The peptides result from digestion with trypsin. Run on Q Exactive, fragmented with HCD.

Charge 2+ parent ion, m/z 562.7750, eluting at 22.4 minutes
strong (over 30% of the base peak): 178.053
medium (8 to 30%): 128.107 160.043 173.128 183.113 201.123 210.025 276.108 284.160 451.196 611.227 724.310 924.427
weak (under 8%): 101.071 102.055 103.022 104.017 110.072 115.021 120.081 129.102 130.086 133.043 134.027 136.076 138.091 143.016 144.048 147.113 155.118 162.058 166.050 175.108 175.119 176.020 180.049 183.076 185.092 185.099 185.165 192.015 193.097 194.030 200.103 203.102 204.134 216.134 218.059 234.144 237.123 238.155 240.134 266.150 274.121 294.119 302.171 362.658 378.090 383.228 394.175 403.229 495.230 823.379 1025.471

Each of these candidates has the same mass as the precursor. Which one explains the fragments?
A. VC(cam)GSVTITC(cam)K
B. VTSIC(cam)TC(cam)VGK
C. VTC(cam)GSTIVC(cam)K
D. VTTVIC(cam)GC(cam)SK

D fits best. Compare the matched b and y ions: 2 for A, 7 for B, 4 for C and 12 for D.

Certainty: 99%
Peak annotations: 129.10 y1-H2O, 130.09 y1-NH3, 133.04 Imm-C(cam), 147.11 y1, 173.13 a2, 183.11 b2-H2O, 201.12 b2, 216.13 y2-H2O, 234.14 y2, 284.16 b3-H2O, 302.17 b3, 362.66 y6²⁺, 378.09 internal-C(cam)GC(cam), 383.23 b4-H2O, 394.18 y3, 451.20 y4, 611.23 y5, 724.31 y6, 823.38 y7, 924.43 y8, 1025.47 y9